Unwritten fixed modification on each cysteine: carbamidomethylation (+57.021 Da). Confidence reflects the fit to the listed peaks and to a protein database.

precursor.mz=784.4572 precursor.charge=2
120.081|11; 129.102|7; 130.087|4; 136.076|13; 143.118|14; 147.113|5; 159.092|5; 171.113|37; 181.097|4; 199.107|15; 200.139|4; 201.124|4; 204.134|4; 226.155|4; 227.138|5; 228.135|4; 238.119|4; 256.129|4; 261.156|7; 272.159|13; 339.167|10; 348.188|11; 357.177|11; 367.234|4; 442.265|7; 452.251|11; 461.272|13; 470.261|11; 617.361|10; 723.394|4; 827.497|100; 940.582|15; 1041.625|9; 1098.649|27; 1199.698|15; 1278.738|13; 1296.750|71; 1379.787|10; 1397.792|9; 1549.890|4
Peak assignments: 147.11 -> y1 +K | 204.13 -> y2 +G | 261.16 -> y3 +G | 348.19 -> y4 +S | 461.27 -> y5 +L | 617.36 -> y7 +GV | 827.50 -> y9 +PL | 940.58 -> y10 +L | 1041.63 -> y11 +T | 1098.65 -> y12 +G | 1199.70 -> y13 +T | 1296.75 -> y14 +P | 1397.79 -> y15 +T | 171.11 -> b2 +GL | 272.16 -> b3 +T | 470.26 -> b5 +PT | 129.10 -> y1-H2O | 130.09 -> y1-NH3 | 1278.74 -> y14-H2O | 1379.79 -> y15-H2O | 452.25 -> b5-H2O | 143.12 -> a2 | 442.27 -> a5 | 181.10 -> TP-H2O internal | 199.11 -> TP internal | 201.12 -> LS internal | 238.12 -> PTG-H2O internal | 256.13 -> PTG internal | 357.18 -> TPTG internal | 367.23 -> PLGV internal
Candidate: GLTPTGTLPLGVLSGGK
Match probability: 99%
Next best: none close
Molecular formula: C70H122N18O22
Calculated monoisotopic mass: 1566.8981 Da
Error: +1.1 ppm
Matched intensity: 88%
Backbone bonds with an ion: 13 of 16
Protein's organism: Danio rerio
Order not shown by the fragments: G1-L2, P9-L10, G11-V12

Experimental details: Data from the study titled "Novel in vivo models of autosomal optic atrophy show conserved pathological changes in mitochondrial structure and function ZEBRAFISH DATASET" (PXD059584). Organism: Danio rerio. Conditions of this sample: material: larval heads. Proteolysis was carried out with trypsin. Instrument = Q Exactive. Where isotope peaks gave a fragment's charge, it was converted to its singly charged m/z.